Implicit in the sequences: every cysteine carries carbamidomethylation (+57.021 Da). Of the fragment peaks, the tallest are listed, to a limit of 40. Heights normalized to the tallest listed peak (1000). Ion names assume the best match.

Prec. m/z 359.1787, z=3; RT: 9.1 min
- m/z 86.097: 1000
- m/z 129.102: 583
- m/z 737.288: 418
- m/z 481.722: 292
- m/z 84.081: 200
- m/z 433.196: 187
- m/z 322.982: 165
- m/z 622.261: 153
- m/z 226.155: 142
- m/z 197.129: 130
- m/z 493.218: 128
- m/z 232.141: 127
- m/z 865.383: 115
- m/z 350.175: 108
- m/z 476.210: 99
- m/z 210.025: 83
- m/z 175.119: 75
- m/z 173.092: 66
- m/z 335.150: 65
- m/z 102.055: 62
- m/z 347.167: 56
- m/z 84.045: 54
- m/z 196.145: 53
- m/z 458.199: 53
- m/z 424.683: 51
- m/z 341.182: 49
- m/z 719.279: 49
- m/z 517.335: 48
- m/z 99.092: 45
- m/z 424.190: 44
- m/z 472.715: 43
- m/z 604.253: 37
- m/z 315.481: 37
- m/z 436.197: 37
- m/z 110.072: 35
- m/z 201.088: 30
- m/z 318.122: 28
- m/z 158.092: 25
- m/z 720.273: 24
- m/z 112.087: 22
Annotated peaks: y1+ at 175.119, y2+ at 335.150, y3+ at 436.197, y4+ at 493.218, y5+ at 622.261, y6+ at 737.288, y7+ at 865.383, y7++ at 433.196, y8++ at 481.722, y1-NH3+ at 158.092, y2-NH3+ at 318.122, y5-H2O+ at 604.253, y6-H2O+ at 719.279, y7-H2O++ at 424.190, y7-NH3++ at 424.683, y8-H2O++ at 472.715, int PK at 226.155, int PKD at 341.182, immonium E-H2O at 84.045, immonium K-NH3 at 84.081, immonium L/I at 86.097, immonium E at 102.055, immonium R-NH3 at 112.087
Candidate peptides: {"LPKDEGTCR": "99%"}
Modifications: only the fixed ones
Protein match: Collagen alpha-3(VI) chain (COL6A3, P12111)
Protein positions: 3114-3122

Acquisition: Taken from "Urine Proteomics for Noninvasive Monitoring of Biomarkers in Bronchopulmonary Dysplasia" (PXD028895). The biological material was derived from Homo sapiens. enzyme=trypsin. Instrument and fragmentation method: Q Exactive, HCD.